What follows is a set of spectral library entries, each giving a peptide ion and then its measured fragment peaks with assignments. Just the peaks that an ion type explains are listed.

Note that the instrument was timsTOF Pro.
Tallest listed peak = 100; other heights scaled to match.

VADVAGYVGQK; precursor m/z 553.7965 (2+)
[258.143,7] [a_3] [286.136,18] [b_3] [292.128,8] [internal-AGY]
[332.191,29] [y_3] [343.159,6] [internal-DVAG] [357.176,9] [internal-ADVA]
[414.228,4] [y_4-NH3] [431.259,64] [y_4] [460.230,5] [y_9-NH3^2]
[594.324,18] [y_5] [651.344,69] [y_6] [676.322,4] [b_7]
[722.383,100] [y_7] [821.450,21] [y_8] [936.478,20] [y_9]
[1007.516,8] [y_10]
Probability: 0.99

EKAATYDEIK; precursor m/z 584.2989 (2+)
[240.131,16] [b_2-H2O] [311.168,31] [b_3-H2O] [329.182,51] [b_3]
[382.204,82] [b_4-H2O] [400.221,33] [b_4] [408.143,29] [internal-YDE]
[504.272,20] [y_4] [509.188,26] [internal-TYDE] [511.257,27] [y_9-NH3^2]
[575.291,100] [p-H2O^2] [667.324,28] [y_5] [768.374,70] [y_6]
[839.410,36] [y_7] [910.453,54] [y_8]
Probability: 0.99

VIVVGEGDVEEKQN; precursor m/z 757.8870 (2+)
[213.160,26] [b_2] [244.091,13] [y_2-NH3] [312.228,100] [b_3]
[383.302,13] [a_4] [389.215,46] [y_3] [411.297,43] [b_4]
[468.321,11] [b_5] [518.260,37] [y_4] [597.362,13] [b_6]
[602.278,53] [y_11^2] [629.294,18] [y_5-H2O] [647.298,51] [y_5]
[651.810,24] [y_12^2] [683.355,11] [b_13-NH3^2] [729.336,10] [y_6-NH3]
[746.372,14] [y_6] [769.409,16] [b_8] [1104.475,24] [y_10]
[1203.548,28] [y_11]
Probability: 0.99

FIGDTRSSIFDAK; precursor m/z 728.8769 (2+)
[201.124,34] [y_2-NH3] [333.175,65] [y_3] [432.713,25] [b_8^2]
[433.207,24] [b_4] [480.240,67] [y_4] [503.771,25] [y_9-H2O^2]
[512.773,100] [y_9^2] [620.304,36] [b_11^2] [690.363,23] [b_6]
[719.863,31] [p-H2O^2] [720.353,46] [p-NH3^2] [977.503,39] [b_9]
[1024.547,20] [y_9] [1239.594,35] [b_11] [1240.599,41] [b_11+i]
Probability: 0.99